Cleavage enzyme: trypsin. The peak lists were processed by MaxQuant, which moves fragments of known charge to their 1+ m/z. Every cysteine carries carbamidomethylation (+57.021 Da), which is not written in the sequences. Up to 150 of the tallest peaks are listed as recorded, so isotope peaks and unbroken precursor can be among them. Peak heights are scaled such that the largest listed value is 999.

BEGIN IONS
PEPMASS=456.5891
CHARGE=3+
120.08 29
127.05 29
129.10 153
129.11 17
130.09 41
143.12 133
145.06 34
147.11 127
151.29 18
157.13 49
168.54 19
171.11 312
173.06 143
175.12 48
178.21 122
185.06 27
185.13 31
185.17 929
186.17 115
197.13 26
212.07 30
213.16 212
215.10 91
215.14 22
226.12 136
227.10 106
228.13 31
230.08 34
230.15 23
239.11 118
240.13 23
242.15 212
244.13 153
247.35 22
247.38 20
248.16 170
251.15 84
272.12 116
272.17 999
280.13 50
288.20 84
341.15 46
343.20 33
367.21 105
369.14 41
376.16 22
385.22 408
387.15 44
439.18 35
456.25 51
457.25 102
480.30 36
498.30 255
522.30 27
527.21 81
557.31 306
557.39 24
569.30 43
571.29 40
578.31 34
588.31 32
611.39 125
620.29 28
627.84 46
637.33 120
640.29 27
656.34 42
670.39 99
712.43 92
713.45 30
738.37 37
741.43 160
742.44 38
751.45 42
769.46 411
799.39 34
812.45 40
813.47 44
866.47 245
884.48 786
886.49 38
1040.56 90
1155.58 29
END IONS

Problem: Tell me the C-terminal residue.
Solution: Lysine, written K.

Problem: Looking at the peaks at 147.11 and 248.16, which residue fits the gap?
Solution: That is a gap of 101.05, so it matches threonine (T) (residue mass 101.05).

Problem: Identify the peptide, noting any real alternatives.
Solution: LVN(deam)GVDGTIIHTK (99%)

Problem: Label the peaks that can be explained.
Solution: 185.17 is a2, 884.48 is y8, 769.46 is y7, 385.22 is y3, 498.30 is y4, 866.47 is y8-H2O, 213.16 is b2, 248.16 is y2, 129.10 is y1-H2O, 173.06 is int. N(deam)G, 147.11 is y1, 611.39 is y5, 239.11 is int. HT, 272.12 is int. VN(deam)G, 186.17 is a2 M+1, 367.21 is y3-H2O, 712.43 is y6, 215.10 is int. VN(deam), 1040.56 is y10, 251.15 is int. IH, 627.84 is y12++, 387.15 is int. N(deam)GVD, 569.30 is y11-H2O++, 751.45 is y7-H2O, 130.09 is y1-NH3, 480.30 is y4-H2O, 578.31 is y11++, 145.06 is int. N(deam)G-CO, 1155.58 is y11, 197.13 is int. TI-H2O, 230.15 is y2-H2O, 215.14 is int. TI

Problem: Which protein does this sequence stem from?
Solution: Dentin sialophosphoprotein (LOC113497177, A0A7E5VVM6, Trichoplusia ni), residues 243 to 255.

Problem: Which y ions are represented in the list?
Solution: y1, y2, y3, y4, y5, y6, y7, y8, y10, y11 and y12.